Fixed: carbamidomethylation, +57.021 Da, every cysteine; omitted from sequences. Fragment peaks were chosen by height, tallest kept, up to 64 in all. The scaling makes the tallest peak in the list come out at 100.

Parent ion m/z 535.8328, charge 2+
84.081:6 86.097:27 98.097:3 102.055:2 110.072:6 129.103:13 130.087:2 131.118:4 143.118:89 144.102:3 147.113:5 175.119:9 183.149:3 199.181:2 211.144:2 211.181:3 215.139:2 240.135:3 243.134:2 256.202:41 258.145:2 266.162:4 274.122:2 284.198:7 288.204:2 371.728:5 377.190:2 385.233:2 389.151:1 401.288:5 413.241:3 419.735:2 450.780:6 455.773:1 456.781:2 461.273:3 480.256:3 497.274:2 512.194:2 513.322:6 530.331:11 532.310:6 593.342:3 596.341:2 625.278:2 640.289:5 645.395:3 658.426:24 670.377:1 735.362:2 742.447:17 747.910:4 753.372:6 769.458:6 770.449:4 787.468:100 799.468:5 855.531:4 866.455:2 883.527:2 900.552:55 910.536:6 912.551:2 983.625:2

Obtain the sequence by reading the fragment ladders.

The neutral mass is 1069.651 Da for the 2+ precursor at m/z 535.8328.

y series, read from the C-terminus, beginning at water plus a proton (19.018):
y1 175.119: +156.101 = R
y2 288.204: +113.085 = L/I
y3 401.288: +113.084 = L/I
y4 530.331: +129.043 = E
y5 658.426: +128.095 = K
y6 787.468: +129.042 = E
The last y ion falls 283.19 short of MH+, which corresponds to a gap, left open

b series, read from the N-terminus, beginning at a proton (1.007):
b? 284.198: +283.191 = a gap, left open
b? 413.241: +129.043 = E
b? 670.377: +257.136 = a mass that would fit A + W, or E + K, or R + T
Delta mass, final b ion to full peptide (MH+ minus water): 382.27 = a gap, left open

Sequence with mass gaps: {283.191}EKELLR. Leu and Ile weigh the same, so both are written L.

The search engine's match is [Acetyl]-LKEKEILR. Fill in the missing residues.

- [Acetyl]-LK: calculated 283.190, observed 283.191
Peptide mass: 1069.650 Da (calculated).

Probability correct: 99%
Fragment matches: 84.081 immonium K-NH3, 86.097 immonium L/I, 102.055 immonium E, 175.119 y1, 215.139 int. EI-CO, 240.135 int. KE-H2O, 243.134 int. EI, 256.202 a2, 258.145 int. KE, 284.198 b2, 288.204 y2, 401.288 y3, 413.241 b3, 530.331 y4, 658.426 y5, 670.377 b5, 769.458 y6-H2O, 770.449 y6-NH3, 787.468 y6